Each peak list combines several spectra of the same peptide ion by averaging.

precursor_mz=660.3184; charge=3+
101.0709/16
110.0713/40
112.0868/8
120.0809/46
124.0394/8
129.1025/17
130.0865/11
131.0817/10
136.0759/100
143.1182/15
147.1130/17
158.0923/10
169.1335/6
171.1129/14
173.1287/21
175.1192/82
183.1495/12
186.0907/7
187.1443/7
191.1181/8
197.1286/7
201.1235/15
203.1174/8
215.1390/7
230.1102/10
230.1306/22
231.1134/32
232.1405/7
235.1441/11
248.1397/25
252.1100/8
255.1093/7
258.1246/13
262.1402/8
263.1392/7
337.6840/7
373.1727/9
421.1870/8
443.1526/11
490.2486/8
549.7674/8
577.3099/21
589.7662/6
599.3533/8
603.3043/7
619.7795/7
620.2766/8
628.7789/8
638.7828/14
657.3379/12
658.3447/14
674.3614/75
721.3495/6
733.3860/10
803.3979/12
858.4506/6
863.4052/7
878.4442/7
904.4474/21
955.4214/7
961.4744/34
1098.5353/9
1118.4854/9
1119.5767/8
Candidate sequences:
1) QFYVTQNHGTEPPFTGR	almost certain
Modified residues: none | Molecular formula: C89H127N25O27 | Monoisotopic mass: 1977.9333 Da | Explained intensity: 63% | Protein's organism: Escherichia coli
Fragment annotation:
101.0709  a1
110.0713  immonium H
112.0868  immonium R-NH3
120.0809  immonium F
136.0759  immonium Y
158.0923  y1-NH3
173.1287  int VT-CO
175.1192  y1
201.1235  int VT
230.1102  int TQ
232.1405  y2
235.1441  int YV-CO
248.1397  a2
252.1100  int NH
258.1246  b2-H2O
263.1392  int YV
337.6840  y6(2+)
421.1870  b3-H2O
549.7674  y10(2+)
577.3099  y5
657.3379  y6-NH3
674.3614  y6
721.3495  y13(2+)
803.3979  y7
863.4052  b7-H2O
904.4474  y8
961.4744  y9
1098.5353  y10

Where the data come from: The sample comes from Escherichia coli. Note that fragmentation was by HCD.